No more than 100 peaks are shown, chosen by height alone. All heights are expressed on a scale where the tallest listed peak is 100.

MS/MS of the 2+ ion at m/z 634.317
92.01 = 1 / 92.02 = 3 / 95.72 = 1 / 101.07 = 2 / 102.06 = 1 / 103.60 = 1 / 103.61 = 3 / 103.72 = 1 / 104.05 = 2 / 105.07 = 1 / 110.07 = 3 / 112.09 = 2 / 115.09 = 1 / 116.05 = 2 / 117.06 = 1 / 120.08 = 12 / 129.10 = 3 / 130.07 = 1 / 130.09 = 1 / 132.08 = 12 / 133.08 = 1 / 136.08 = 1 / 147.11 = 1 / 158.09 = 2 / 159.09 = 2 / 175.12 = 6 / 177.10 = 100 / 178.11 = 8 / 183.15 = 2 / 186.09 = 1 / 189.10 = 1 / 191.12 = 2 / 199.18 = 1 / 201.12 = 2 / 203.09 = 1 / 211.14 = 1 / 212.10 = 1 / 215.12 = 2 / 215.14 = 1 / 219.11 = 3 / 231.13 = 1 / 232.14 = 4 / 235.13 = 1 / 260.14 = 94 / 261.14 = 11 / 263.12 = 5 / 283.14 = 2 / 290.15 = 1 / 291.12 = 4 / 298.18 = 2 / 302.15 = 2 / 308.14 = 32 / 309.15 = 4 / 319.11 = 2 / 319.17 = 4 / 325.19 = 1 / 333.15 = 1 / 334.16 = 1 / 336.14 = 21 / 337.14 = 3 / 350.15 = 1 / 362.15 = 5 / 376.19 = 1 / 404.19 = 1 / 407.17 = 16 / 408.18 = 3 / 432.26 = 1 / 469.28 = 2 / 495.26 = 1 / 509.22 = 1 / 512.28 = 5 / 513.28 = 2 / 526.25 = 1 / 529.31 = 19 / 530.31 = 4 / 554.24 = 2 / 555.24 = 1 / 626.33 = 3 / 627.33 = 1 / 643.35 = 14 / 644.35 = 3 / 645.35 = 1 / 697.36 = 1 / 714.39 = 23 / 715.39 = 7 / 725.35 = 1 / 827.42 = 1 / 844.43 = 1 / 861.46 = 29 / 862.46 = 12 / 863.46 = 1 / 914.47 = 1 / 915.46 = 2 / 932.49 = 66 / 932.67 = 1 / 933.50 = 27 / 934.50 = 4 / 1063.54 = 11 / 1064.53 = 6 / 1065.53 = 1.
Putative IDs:
1) (cam)-FMAFANPLSGR [leaning, 80%]
Observed mass: 1266.619 Da
Annotated peaks: a1 (177.10) | y9 (932.49) | a2 (308.14) | y8 (861.46) | y9 isotope (933.50) | y7 (714.39) | b2 (336.14) | y5 (529.31) | b3 (407.17) | y6 (643.35) | imm F (120.08) | y8 isotope (862.46) | y10 (1063.54) | a1 isotope (178.11) | y7 isotope (715.39) | y1 (175.12) | y10 isotope (1064.53) | y5-NH3 (512.28) | y2 (232.14) | y9 2nd isotope (934.50) | a2 isotope (309.15) | y3 (319.17) | y5 isotope (530.31) | b2 isotope (337.14) | y6 isotope (644.35) | b3 isotope (408.18) | internal-AF (219.11) | y6-NH3 (626.33) | internal-PL-CO (183.15) | imm M (104.05) | y1-NH3 (158.09) | y3-NH3 (302.15) | y9-NH3 (915.46) | internal-LS (201.12) | internal-AF-CO (191.12) | b4 (554.24) | imm R-NH3 (112.09) | internal-PLS (298.18) | y5-NH3 isotope (513.28) | internal-ANP (283.14) | y8-NH3 (844.43) | internal-NP (212.10) | internal-MAF (350.15) | internal-FAN (333.15) | internal-AN (186.09) | a4 (526.25) | internal-PL (211.14) | y4 (432.26) | internal-NPL (325.19) | internal-AFAN (404.19) | y6-NH3 isotope (627.33) | y10 2nd isotope (1065.53) | internal-MA (203.09) | y7-NH3 (697.36) | internal-AFA (290.15)

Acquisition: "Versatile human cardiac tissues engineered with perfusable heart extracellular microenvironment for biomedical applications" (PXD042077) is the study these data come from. The specimen is from Sus scrofa domesticus. Sample conditions: material: decellularized heart extracellular matrix hydrogel. Cleaved with trypsin. Instrument: Q Exactive HF, HCD.